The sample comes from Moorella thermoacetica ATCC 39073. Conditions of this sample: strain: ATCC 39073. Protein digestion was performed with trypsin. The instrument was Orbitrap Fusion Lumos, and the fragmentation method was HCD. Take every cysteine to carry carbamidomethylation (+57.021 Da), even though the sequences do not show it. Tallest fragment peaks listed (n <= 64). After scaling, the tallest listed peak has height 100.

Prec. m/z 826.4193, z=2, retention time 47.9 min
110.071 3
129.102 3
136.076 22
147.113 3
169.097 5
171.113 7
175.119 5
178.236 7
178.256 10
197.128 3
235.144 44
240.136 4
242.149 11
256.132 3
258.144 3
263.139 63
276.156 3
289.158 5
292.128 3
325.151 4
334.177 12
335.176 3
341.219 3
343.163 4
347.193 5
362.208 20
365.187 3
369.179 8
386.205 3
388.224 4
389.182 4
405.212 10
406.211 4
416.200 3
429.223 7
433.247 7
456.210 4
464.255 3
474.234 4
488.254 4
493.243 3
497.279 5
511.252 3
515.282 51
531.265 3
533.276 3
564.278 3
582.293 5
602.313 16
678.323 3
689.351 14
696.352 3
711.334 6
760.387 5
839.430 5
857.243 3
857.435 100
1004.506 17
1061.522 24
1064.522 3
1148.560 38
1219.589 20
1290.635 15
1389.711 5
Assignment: VYVAASGFPASSPAAEK (0.99)
Modifications: none
Calculated monoisotopic mass: 1650.8253 Da
Mass error: -0.8 ppm
Explained intensity: 84%
Cleavages seen: 14 of 16
Order not fixed by the main ion series: V1-Y2, P13-A14
Peak identities:
147.113	y(1)+
276.156	y(2)+
347.193	y(3)+
515.282	y(5)+
602.313	y(6)+
689.351	y(7)+
760.387	y(8)+
857.435	y(9)+
429.223	y(9)++
1004.506	y(10)+
1061.522	y(11)+
531.265	y(11)++
1148.560	y(12)+
1219.589	y(13)+
1290.635	y(14)+
1389.711	y(15)+
263.139	b(2)+
362.208	b(3)+
433.247	b(4)+
129.102	y(1)-H2O+
258.144	y(2)-H2O+
497.279	y(5)-H2O+
839.430	y(9)-H2O+
235.144	a(2)+
169.097	int. PA
171.113	int. VA
240.136	int. PAA
242.149	int. VAA
292.128	int. SGF
334.177	int. YVA
343.163	int. PASS
369.179	int. PAAE
389.182	int. SGFP
405.212	int. YVAA
511.252	int. PASSPA
136.076	Y immonium